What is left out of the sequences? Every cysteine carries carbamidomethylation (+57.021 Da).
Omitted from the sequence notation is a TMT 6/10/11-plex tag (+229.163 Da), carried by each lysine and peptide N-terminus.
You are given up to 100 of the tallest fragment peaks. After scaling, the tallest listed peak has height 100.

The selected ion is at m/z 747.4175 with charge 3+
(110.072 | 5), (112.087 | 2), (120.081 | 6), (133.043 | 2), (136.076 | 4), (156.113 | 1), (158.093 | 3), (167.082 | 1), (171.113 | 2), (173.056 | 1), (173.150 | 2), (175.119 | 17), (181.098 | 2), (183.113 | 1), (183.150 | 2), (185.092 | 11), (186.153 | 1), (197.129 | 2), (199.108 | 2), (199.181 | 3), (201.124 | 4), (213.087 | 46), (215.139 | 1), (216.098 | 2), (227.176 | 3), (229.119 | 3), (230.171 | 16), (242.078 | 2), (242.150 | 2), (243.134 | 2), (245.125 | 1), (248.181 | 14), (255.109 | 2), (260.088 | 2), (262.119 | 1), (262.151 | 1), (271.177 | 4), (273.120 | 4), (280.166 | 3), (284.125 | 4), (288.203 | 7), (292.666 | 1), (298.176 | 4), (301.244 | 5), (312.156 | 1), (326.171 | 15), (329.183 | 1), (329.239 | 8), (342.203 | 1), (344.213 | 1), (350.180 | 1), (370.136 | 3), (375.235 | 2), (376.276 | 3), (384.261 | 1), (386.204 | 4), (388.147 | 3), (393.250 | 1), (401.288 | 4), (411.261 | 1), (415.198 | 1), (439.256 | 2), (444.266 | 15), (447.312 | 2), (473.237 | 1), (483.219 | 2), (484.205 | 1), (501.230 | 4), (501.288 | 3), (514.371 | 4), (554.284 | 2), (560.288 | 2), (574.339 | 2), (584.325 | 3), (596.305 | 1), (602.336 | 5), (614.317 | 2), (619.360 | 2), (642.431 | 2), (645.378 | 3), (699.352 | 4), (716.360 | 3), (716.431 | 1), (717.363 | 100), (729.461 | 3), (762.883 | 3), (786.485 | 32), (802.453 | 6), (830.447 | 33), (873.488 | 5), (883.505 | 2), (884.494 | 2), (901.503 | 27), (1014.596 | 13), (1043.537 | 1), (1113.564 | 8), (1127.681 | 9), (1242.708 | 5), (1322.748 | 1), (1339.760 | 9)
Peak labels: [(175.119, "y1"), (288.203, "y2"), (401.288, "y3"), (514.371, "y4"), (642.431, "y5"), (729.461, "y6"), (786.485, "y7"), (1014.596, "y9"), (1127.681, "y10"), (1242.708, "y11"), (329.239, "b1"), (444.266, "b2"), (501.288, "b3"), (602.336, "b4"), (717.363, "b5"), (830.447, "b6"), (1113.564, "b9"), (158.093, "y1-NH3"), (271.177, "y2-NH3"), (384.261, "y3-NH3"), (884.494, "y8-NH3"), (584.325, "b4-H2O"), (699.352, "b5-H2O"), (301.244, "a1"), (574.339, "a4"), (802.453, "a6"), (173.056, "internal N[+0.9840]G"), (185.092, "internal PD-CO"), (199.181, "internal LL-CO"), (201.124, "internal DL-CO"), (213.087, "internal PD"), (216.098, "internal SQ"), (227.176, "internal LL"), (229.119, "internal DL"), (242.078, "internal N[+0.9840]GS-H2O"), (242.150, "internal QL"), (255.109, "internal GSQ-H2O"), (260.088, "internal N[+0.9840]GS"), (273.120, "internal GSQ"), (284.125, "internal APD"), (326.171, "internal PDL"), (329.183, "internal SQL"), (342.203, "internal DLL"), (386.204, "internal GSQL"), (388.147, "internal N[+0.9840]GSQ"), (439.256, "internal PDLL"), (554.284, "internal PDLLN[+0.9840]"), (112.087, "imm(R-NH3)"), (230.171, "intact tag")]
Hits: {"VN[+0.9840]GTDLAPDLLN[+0.9840]GSQLILR": "99%"}
Chemical formula: C95[13C]4H167N24[15N]O33 | Calculated monoisotopic mass: 2239.2263 Da | Intensity explained: 74% | Source protein: Ciliary neurotrophic factor receptor subunit alpha (Cntfr, O88507) | Residues: 59-77 | Taxon: Mus musculus | Order not shown by the fragments: A7-P8, L11-N12

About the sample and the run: This one is from Mus musculus. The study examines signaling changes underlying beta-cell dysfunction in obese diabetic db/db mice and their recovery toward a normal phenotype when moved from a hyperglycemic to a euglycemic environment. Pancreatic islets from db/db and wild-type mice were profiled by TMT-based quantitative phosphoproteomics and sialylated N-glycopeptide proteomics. The sample: strain: C57BL/6J; material: pancreatic islets.